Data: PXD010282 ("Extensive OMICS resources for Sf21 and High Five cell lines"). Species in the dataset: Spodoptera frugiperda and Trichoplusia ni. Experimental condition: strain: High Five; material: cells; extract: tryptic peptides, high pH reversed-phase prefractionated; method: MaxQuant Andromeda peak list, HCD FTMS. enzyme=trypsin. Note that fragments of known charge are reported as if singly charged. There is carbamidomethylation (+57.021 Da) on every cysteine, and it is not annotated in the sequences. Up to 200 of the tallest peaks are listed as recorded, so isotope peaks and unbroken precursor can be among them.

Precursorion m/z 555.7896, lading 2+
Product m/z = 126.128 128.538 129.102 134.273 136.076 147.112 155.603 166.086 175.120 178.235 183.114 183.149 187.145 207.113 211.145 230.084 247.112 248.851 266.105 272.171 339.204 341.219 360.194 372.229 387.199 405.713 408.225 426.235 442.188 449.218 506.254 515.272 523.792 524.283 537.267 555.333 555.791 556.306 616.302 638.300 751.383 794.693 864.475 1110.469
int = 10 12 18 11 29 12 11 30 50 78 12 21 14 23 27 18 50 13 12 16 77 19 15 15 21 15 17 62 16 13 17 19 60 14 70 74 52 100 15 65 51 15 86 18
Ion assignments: y1 +R at 175.120 | y3 +PD at 387.199 | y5 +NH at 638.300 | y6 +L at 751.383 | y7 +L at 864.475 | y8^2 +M[Oxidation] at 506.254 | b2 +VM[Oxidation] at 247.112 | b3 +L at 360.194 | b2-CH4SO at 183.114 | precursor-CH4SO^2 at 523.792 | precursor^2 at 555.791 | LLN internal at 341.219
Best hit: VM[Oxidation]LLNHPDR - very high, 99%
Mods: oxidation on M2; Calculated monoisotopic mass: 1109.5652 Da; Intensity explained: 36%; Backbone bonds with an ion: 6 of 8; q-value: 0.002; Protein: Mitochondrial import inner membrane translocase subunit TIM14 (LOC113492862, A0A7E5VDN1); Measured neutral mass: 1109.565 Da; Order taken from the database: N5-H6, P7-D8